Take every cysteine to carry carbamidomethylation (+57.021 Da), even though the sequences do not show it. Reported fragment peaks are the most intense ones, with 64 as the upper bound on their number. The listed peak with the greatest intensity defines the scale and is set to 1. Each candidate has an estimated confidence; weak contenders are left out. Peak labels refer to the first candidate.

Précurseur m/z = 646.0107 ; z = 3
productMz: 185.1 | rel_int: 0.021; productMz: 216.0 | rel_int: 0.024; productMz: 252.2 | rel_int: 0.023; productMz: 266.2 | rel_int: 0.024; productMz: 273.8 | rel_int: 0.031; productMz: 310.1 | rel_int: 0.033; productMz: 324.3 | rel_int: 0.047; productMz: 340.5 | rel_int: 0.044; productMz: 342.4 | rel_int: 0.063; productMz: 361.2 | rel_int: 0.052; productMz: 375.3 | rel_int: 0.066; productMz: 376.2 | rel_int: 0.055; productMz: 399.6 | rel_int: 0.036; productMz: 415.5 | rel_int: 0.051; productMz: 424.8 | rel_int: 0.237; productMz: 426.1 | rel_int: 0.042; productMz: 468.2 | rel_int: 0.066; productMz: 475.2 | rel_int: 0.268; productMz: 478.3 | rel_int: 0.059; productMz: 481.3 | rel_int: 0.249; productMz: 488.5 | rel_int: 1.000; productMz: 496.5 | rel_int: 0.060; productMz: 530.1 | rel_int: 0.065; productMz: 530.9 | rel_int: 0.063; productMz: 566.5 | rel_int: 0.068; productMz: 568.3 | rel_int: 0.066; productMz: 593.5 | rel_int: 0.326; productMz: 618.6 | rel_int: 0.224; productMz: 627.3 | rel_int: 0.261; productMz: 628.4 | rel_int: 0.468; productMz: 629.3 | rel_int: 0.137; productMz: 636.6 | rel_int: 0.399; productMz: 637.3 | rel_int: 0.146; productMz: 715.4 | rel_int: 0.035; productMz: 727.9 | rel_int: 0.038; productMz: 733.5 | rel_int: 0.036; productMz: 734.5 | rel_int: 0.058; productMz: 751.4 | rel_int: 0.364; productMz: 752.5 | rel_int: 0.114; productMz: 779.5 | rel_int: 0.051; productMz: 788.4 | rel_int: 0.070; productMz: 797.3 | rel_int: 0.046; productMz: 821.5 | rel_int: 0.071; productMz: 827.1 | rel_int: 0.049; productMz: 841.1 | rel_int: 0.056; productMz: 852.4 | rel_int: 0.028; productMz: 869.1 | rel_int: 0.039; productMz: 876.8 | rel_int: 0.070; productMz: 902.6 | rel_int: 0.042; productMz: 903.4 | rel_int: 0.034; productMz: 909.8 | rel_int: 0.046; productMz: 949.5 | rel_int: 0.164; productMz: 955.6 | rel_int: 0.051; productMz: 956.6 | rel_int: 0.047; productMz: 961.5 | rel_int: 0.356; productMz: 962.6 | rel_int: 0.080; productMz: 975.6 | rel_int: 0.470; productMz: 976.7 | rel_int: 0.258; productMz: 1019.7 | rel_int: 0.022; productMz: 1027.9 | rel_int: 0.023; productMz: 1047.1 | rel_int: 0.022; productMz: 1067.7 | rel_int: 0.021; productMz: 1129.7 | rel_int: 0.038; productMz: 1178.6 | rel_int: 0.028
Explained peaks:
y3: 361.2
b8²⁺: 424.8
b9²⁺: 481.3
y9²⁺: 488.5
y11²⁺: 593.5
y12²⁺: 628.4
y5: 637.3
y6: 734.5
b7: 751.4
b7 M+1: 752.5
b15²⁺: 788.4
y7: 821.5
b9: 961.5
b9 M+1: 962.6
y9: 975.6
y9 M+1: 976.7
Peptide candidates: {"[+42.0106]-GHVTQDAPIPGSPLYTIK": 0.75}
Measured neutral mass: 1935.010 Da

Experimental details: This sample is of Homo sapiens origin. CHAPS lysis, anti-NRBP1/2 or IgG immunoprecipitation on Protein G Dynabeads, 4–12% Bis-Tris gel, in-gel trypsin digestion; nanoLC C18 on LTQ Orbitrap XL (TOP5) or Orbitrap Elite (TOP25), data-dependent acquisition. Experimental condition: strain: MCF-7; material: cells; extract: immunoprecipitate, in-gel trypsin digest. enzyme=trypsin. Fragment tolerance: 0.5 m/z.